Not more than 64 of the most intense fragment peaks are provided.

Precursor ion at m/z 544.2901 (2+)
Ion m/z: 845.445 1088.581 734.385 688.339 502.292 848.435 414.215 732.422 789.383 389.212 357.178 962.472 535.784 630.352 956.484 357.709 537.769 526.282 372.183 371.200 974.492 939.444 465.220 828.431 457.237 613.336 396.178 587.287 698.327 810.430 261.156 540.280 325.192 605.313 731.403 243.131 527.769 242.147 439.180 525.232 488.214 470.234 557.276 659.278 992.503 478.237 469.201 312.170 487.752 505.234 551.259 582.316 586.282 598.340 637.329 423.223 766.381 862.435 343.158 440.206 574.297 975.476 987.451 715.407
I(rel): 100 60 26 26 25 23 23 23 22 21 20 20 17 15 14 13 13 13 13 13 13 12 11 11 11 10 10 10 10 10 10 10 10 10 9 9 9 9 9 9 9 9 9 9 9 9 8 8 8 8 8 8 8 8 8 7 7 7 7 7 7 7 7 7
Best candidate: LENTQIQNK (prob. 99%)
PTMs: none; Molecular formula: C45H78N14O17; Calculated mass: 1086.5669 Da; Matched intensity: 41%; Cleavages seen: 7 of 8; Source protein: NADH-quinone oxidoreductase subunit C (nuoC, A0A1M5H5C4); Protein's organism: Flavobacterium johnsoniae; Peptide ends: one end was not made by the enzyme; Stretches of unproven order: N8-K9
Fragment ions:
y7: 845.445
y4: 502.292
y7-H2O++: 414.215
y3: 389.212
b3: 357.178
parent-NH3++: 535.784
y5: 630.352
y8-H2O: 956.484
y3-NH3: 372.183
y3-H2O: 371.200
y8: 974.492
y7-NH3: 828.431
int NTQI: 457.237
y5-NH3: 613.336
y2: 261.156
y6: 731.403
b2: 243.131
y8++: 487.752
b5: 586.282
y7++: 423.223
b4-H2O: 440.206

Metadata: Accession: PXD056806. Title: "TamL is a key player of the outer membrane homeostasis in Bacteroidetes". Sampled organism(s): Flavobacterium johnsoniae. Sample conditions: medium: CYE medium. Proteins were subjected to digestion with trypsin. Acquisition instrument: timsTOF Pro.